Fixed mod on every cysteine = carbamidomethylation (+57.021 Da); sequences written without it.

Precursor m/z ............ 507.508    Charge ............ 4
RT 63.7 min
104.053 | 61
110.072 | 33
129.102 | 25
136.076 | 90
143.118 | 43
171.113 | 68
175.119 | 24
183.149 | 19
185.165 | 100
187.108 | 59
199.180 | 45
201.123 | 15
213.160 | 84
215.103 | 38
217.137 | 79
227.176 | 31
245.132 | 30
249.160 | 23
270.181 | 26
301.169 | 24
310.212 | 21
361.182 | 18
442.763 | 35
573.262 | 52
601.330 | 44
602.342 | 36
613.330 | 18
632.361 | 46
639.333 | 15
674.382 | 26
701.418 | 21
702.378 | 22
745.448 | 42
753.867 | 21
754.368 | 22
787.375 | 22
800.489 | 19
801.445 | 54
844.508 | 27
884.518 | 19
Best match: MLIYGGDERPDTPQHIGK
Confidence in the match: 60%
Other candidates: something unlisted (confidence 40%)
Precursor neutral mass: 2026.003 Da
Assignments: 136.076: imm. Y | 217.137: a2 | 104.053: imm. M | 187.108: y2-NH3 | 110.072: imm. H | 245.132: b2 | 129.102: y1-H2O | 754.368: y14 2+ isotope | 787.375: b14 2+ | 753.867: y14 2+ | 639.333: y11 2+
Probable co-eluting peptide: VAVIVDAVTK, 2+, precursor 507.82. Ions: 171.113: b2 | 270.181: b3 | 632.361: y6 | 745.448: y7 | 844.508: y8

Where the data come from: Organism(s): Chlamydomonas reinhardtii. The sample: strain: 21gr (CC-1690, mt+); genotype: wild type; material: cilia. Protein digestion was performed with trypsin. Fragmentation: HCD; instrument: Q Exactive HF.